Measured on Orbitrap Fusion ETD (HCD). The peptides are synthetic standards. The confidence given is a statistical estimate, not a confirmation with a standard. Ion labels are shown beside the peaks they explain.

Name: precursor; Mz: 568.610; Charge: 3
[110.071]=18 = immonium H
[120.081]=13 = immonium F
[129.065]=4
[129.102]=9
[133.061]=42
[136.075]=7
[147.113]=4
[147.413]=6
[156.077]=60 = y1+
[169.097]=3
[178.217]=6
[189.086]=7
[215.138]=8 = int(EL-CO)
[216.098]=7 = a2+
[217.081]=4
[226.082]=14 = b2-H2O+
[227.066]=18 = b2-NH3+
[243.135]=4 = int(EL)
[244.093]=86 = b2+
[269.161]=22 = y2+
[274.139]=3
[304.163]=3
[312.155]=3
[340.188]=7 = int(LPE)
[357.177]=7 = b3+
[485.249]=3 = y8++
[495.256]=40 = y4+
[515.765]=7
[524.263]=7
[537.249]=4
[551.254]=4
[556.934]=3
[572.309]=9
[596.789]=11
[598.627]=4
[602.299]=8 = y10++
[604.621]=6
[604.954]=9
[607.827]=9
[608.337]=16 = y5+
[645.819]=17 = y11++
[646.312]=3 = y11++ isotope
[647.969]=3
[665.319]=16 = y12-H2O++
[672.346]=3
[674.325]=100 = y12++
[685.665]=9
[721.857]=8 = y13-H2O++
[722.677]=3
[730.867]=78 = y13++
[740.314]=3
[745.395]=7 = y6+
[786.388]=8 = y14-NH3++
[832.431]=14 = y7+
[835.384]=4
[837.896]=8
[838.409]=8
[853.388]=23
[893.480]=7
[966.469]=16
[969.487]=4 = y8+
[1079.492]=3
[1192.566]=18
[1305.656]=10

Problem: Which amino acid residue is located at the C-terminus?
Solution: Histidine, written H.

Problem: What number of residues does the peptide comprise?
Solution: A total of 15 residues.

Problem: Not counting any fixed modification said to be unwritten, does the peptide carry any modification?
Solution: Modifications to report: none.

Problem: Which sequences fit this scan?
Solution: DQLGSSFHSHLPELH, 99%

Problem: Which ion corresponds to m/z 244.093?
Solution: The ion observed at m/z 244.093 is b2+. It represents the first 2 residues (DQ), charge 1+.